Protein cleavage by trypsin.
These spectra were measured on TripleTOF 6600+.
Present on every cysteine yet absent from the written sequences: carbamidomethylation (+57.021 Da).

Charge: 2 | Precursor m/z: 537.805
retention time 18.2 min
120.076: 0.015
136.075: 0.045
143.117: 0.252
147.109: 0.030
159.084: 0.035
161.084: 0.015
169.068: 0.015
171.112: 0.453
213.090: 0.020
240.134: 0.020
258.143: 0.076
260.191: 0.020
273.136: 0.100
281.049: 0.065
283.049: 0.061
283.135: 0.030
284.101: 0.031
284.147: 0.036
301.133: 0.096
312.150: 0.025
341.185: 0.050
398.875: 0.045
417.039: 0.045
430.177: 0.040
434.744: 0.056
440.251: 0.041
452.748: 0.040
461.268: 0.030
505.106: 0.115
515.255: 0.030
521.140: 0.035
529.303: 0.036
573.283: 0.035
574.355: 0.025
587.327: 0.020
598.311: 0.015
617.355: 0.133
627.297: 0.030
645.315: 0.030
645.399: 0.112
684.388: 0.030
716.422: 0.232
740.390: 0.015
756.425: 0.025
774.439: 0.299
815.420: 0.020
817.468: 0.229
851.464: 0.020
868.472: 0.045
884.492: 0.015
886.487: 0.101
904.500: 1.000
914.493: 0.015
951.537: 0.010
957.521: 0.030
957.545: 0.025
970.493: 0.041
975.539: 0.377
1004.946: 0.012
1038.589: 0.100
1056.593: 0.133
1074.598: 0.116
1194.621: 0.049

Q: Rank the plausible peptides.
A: {"VASTVDELIK": 0.99}

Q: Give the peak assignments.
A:
ion	m/z
a2	143.12
b2	171.11
b3-H2O	240.13
b3	258.14
b4-H2O	341.19
b5-H2O	440.25
y8^2	452.75
b6	573.28
y5	617.36
y6	716.42
b8	815.42
y7	817.47
y8-H2O	886.49
y8	904.50
y9-H2O	957.52
y9	975.54

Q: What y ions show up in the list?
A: y5, y6, y7, y8 and y9.